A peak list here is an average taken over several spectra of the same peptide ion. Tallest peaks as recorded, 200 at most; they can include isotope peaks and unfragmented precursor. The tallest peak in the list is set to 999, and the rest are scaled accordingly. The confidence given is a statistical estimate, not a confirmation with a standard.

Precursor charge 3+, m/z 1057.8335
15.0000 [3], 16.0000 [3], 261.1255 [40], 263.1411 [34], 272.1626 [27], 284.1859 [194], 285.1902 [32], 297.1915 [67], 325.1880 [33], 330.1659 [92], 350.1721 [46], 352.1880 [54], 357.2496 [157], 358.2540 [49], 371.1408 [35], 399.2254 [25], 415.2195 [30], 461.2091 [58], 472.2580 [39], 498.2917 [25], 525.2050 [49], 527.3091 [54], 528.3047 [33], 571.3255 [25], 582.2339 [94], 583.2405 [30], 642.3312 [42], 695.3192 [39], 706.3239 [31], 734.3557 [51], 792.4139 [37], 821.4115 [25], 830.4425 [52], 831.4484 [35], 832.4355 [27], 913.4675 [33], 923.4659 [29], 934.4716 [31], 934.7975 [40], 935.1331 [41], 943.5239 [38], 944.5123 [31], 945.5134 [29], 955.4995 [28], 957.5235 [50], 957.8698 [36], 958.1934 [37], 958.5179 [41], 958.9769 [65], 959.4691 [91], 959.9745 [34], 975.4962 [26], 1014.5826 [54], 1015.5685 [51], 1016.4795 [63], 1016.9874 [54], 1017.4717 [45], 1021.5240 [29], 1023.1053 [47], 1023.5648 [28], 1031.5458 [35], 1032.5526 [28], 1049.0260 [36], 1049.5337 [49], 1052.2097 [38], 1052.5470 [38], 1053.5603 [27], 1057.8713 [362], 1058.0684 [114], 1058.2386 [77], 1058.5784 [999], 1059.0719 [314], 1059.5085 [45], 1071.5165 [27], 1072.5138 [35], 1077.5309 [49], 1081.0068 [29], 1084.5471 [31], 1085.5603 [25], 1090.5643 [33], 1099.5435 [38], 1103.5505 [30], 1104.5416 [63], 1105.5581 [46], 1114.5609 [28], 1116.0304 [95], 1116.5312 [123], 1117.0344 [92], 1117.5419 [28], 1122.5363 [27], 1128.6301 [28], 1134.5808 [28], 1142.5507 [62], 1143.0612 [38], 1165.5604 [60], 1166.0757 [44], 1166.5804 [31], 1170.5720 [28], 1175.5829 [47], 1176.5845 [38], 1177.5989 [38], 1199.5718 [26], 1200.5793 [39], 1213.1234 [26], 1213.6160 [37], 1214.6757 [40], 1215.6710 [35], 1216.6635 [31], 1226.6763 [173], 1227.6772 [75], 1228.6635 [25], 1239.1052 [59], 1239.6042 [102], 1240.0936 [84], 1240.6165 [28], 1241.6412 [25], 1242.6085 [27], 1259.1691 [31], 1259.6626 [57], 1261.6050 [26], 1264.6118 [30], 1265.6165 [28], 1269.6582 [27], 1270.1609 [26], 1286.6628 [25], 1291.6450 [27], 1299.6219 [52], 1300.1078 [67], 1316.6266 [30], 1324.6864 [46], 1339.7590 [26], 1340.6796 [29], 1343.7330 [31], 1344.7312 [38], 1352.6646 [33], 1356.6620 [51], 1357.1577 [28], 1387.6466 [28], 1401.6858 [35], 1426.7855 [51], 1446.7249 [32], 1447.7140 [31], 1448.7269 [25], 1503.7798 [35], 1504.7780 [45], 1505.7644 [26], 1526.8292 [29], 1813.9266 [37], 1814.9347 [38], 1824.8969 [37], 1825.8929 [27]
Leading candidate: SLEMIAEN(deam)GPDEFYKGTIAEQIAQEMQK
Estimated probability: 90%
Other possibilities: none in contention
Elemental formula: C137H215N33O49S2
Matched intensity: 9%
Cleavages seen: 9 of 27
Protein match: Glutathione hydrolase proenzyme (ggt, P18956)
Residues: 230-257
Stretches of unproven order: S1-E3, A6-E7, N8-K15, G16-I18, Q21-I22, A23-K28
Fragment assignments: 734.36 (y6), 975.50 (y8), 1104.54 (y9), 1175.58 (y10), 1446.72 (y13), 1199.57 (y21²⁺), 1299.62 (y23²⁺), 330.17 (b3), 461.21 (b4), 415.22 (y7-H2O²⁺), 934.47 (y16-NH3²⁺), 1105.56 (y9 M+1), 1176.58 (y10 M+1), 1177.60 (y10 M+2), 1300.11 (y23²⁺ M+1), 1447.71 (y13 M+1), 1448.73 (y13 M+2)

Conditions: Organism(s): Escherichia coli. The method of fragmentation was HCD.